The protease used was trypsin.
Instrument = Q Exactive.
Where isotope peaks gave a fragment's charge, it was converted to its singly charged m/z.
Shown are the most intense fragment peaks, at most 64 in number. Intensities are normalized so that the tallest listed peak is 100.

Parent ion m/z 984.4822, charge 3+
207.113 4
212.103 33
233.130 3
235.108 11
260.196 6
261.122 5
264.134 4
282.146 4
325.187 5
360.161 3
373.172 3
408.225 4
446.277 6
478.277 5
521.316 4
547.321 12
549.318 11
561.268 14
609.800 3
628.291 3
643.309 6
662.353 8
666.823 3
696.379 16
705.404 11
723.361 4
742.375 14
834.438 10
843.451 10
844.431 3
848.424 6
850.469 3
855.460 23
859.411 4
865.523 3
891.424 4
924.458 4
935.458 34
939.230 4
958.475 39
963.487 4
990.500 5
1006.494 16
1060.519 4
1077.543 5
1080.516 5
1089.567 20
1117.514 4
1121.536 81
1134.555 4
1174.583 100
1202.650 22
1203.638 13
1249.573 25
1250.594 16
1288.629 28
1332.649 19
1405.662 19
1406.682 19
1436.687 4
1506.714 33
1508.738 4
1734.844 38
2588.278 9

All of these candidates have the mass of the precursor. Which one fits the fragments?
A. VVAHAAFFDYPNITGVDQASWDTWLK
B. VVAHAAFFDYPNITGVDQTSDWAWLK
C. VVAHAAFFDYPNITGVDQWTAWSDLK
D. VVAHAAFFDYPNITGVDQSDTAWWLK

A, that is, VVAHAAFFDYPNITGVDQASWDTWLK.

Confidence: 99%
Peak annotations:
y2: 260.20
y3: 446.28
y4: 547.32
y5: 662.35
y6: 848.42
y7: 935.46
y8: 1006.49
y9: 1134.56
y10: 1249.57
y12: 1405.66
y13: 1506.71
b5: 478.28
b6: 549.32
b7: 696.38
b8: 843.45
b9: 958.48
b10: 1121.54
b10²⁺: 561.27
b11²⁺: 609.80
b12: 1332.65
b12²⁺: 666.82
b13²⁺: 723.36
y9-NH3: 1117.51
a6: 521.32
int PN: 212.10
int YP: 261.12
int PNI: 325.19
int TGVD: 373.17